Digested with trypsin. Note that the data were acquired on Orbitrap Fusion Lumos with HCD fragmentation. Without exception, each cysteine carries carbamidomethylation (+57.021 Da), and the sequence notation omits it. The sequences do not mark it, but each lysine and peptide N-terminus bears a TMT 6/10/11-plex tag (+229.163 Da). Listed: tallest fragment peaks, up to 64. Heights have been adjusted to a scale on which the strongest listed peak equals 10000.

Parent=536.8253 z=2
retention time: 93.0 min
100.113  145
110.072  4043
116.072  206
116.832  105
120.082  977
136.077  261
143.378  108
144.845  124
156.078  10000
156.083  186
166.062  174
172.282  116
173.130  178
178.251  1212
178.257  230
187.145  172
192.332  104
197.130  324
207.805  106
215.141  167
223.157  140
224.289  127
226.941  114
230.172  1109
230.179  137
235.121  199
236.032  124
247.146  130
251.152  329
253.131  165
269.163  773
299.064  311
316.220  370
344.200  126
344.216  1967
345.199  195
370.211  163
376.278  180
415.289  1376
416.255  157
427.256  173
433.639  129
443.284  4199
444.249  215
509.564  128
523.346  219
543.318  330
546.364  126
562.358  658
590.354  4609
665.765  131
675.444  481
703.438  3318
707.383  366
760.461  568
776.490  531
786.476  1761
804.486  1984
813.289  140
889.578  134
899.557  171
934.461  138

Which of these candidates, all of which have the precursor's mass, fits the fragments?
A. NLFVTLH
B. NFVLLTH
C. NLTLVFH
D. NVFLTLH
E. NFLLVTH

D - NVFLTLH. The number of matched b and y ions is 6 for A, 5 for B, 2 for C, 8 for D and 2 for E.

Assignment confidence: 0.98
Peaks accounted for: Imm-H at 110.072, Imm-F at 120.082, y1 at 156.078, int(LT-CO) at 187.145, int(LT-H2O) at 197.130, int(LT) at 215.141, intact tag at 230.172, int(VF) at 247.146, y2-H2O at 251.152, y2 at 269.163, a1 at 316.220, b1 at 344.216, y3 at 370.211, a2 at 415.289, b2 at 443.284, a3 at 562.358, b3 at 590.354, a4 at 675.444, b4 at 703.438, a5 at 776.490, b5-H2O at 786.476, b5 at 804.486, b6-H2O at 899.557